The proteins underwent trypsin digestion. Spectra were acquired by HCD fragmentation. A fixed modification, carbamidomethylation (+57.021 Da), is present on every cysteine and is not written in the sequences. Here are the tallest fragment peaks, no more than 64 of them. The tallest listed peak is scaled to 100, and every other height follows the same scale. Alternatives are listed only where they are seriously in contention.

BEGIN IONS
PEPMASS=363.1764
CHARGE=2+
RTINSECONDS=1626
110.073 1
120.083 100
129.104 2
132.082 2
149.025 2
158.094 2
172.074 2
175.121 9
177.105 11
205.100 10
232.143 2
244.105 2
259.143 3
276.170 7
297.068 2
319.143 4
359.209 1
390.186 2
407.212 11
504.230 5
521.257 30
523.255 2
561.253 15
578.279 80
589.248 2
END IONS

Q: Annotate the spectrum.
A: {"175.121": "y1 +R", "276.170": "y2 +T", "407.212": "y3 +M", "521.257": "y4 +N", "578.279": "y5 +G", "205.100": "b2 +FG", "319.143": "b3 +N", "158.094": "y1-NH3", "259.143": "y2-NH3", "390.186": "y3-NH3", "504.230": "y4-NH3", "561.253": "y5-NH3", "177.105": "a2", "172.074": "int. GN", "120.083": "imm(F)"}

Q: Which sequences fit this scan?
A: FGNMTR
Confidence: 99%

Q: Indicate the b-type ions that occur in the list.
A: b2 and b3.

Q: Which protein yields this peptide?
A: Ras-related protein Rab-32 (RAB32, Q13637), residues 88 to 93; the same sequence is also encoded elsewhere (other genes: 1).

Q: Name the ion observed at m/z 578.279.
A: The ion y5 gives the peak at m/z 578.279; it corresponds to the last 5 residues (GNMTR), charge 1+.